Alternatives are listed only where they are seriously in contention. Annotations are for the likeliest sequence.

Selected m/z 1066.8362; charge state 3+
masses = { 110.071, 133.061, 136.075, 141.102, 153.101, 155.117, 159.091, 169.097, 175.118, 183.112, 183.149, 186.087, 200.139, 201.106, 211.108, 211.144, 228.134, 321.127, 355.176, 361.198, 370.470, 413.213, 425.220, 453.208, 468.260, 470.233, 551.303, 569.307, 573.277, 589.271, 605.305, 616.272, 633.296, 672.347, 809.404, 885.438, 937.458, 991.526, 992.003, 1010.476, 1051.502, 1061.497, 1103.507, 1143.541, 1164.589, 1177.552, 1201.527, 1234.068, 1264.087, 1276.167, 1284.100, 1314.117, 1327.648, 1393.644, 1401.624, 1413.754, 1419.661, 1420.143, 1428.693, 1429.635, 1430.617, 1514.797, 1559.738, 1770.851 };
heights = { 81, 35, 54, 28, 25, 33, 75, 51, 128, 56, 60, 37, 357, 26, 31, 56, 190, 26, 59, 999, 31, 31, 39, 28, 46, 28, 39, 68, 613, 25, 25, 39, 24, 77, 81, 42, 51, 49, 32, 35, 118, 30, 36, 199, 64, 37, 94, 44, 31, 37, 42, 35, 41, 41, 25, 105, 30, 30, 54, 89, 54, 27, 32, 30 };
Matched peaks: 175.118 -> y1 +R | 361.198 -> y2 +W | 573.277 -> y4 +PD | 672.347 -> y5 +V | 809.404 -> y6 +H | 937.458 -> y7 +Q | 1051.502 -> y8 +N | 1164.589 -> y9 +L | 1327.648 -> y10 +Y | 1428.693 -> y11 +T | 1559.738 -> y12 +M | 885.438 -> y14 2+ +PL | 1103.507 -> y18 2+ | 1234.068 -> y20 2+ +NF | 1393.644 -> y23 2+ +GYV | 228.134 -> b2 +NL | 413.213 -> b4 +GQ | 470.233 -> b5 +G | 633.296 -> b6 +Y | 1201.527 -> b11 | 1429.635 -> b13 +PM | 1264.087 -> b22 2+ | 1419.661 -> b25 2+ +VPD | 211.108 -> b2-NH3 | 453.208 -> b5-NH3 | 616.272 -> b6-NH3 | 200.139 -> a2 | 605.305 -> a6 | 1401.624 -> a13 | 183.149 -> int(PL-CO) | 186.087 -> int(GQ) | 211.144 -> int(PL) | 110.071 -> imm H | 136.075 -> imm Y | 159.091 -> imm W
Possible sequences:
1. NLGQGYVNFGEPMPLMTYLNQHVPDWR with a sodium ion in place of a proton (+21.982 Da) (unlocalised) [0.90]
Protein match: Glycerol-3-phosphate acyltransferase (plsB, P58130)
Position in protein: 461-487
Neutral mass: 3197.487 Da

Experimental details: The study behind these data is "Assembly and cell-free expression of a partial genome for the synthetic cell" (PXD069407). A multicistronic plasmid carrying several genes relevant to a synthetic cell, forming a partial minimal genome, was expressed in the recombinant PURE cell-free system. Experimental condition: material: cell-free expression reaction (PURE system); time: 16 h at 37 °C; extract: tryptic digest. Enzyme: trypsin. Instrument of acquisition: Q Exactive.